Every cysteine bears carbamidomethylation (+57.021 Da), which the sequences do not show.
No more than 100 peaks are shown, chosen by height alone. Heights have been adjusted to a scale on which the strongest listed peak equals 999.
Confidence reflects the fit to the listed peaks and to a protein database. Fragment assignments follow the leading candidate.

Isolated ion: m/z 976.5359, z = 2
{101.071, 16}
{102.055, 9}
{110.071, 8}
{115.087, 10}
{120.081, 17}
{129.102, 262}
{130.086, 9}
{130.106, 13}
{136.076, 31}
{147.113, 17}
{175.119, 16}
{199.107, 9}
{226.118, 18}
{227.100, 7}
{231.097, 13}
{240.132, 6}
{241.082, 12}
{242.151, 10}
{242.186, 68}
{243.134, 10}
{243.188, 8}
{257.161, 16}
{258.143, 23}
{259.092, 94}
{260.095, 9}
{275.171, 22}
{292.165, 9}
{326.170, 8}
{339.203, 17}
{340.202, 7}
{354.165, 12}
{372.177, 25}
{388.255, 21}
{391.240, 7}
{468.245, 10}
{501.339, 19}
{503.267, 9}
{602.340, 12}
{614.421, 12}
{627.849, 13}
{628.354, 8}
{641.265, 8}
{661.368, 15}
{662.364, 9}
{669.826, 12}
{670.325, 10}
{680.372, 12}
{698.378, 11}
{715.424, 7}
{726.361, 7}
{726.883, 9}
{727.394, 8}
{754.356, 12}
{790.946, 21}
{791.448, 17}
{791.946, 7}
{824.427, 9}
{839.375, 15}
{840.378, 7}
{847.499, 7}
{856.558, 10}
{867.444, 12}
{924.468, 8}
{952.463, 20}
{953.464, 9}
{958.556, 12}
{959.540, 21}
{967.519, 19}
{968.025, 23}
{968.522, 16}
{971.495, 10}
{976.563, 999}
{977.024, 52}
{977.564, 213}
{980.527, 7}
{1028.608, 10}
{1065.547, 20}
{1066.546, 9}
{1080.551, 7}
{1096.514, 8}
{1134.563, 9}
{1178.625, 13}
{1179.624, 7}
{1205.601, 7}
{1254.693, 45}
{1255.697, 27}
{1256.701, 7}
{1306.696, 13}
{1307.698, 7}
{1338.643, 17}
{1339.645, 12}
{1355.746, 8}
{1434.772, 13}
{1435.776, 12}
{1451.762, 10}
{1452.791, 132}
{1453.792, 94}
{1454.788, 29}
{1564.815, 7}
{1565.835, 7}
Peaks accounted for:
ion	m/z
imm Q	101.07
a1	102.06
y1-18	129.10
y1-17	130.09
y1-18 iso1	130.11
y1	147.11
PT internal	199.11
a2	231.10
b2-18	241.08
LQ internal	242.15
LK internal	242.19
EL internal	243.13
LK internal iso1	243.19
y2-18	257.16
y2-17	258.14
b2	259.09
b2 iso1	260.10
y2	275.17
b3-18	354.17
b3	372.18
y3	388.26
y4	501.34
y5	614.42
y11(2+)	627.85
y11(2+) iso1	628.35
b12(2+)	669.83
b12(2+) iso1	670.33
b6	698.38
b13(2+)	726.36
y14(2+)	790.95
y14(2+) iso1	791.45
y14(2+) iso2	791.95
y15(2+)	847.50
y7	856.56
b8	924.47
prec-18(2+)	967.52
prec-18(2+) iso1	968.03
prec-18(2+) iso2	968.52
y9	1028.61
b10	1096.51
y11	1254.69
y11 iso1	1255.70
y11 iso2	1256.70
b12	1338.64
b12 iso1	1339.65
y12	1355.75
y13-18	1434.77
y13-18 iso1	1435.78
y13	1452.79
y13 iso1	1453.79
y13 iso2	1454.79
b14	1564.82
Sequences that fit:
* EELKPTPEGDLEILLQK, probability 99%
Modifications: none | Elemental formula: C87H146N20O30 | Monoisotopic mass: 1951.0514 Da | Error: +3.0 ppm | Matched intensity: 43% | Protein match: Beta-lactoglobulin (LGB, P02754) | Location: 60-76 | Neutral mass: 1951.057 Da | Residues whose order the peaks leave open: P7-E8, G9-D10, L11-E12

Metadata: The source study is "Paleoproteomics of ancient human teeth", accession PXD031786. The origin of the sample is Homo sapiens. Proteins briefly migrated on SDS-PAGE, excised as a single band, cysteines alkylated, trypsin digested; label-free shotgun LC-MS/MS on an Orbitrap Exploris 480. Experimental condition: material: ancient tooth. Enzyme: trypsin. What were the spectra measured on? Orbitrap Exploris 480.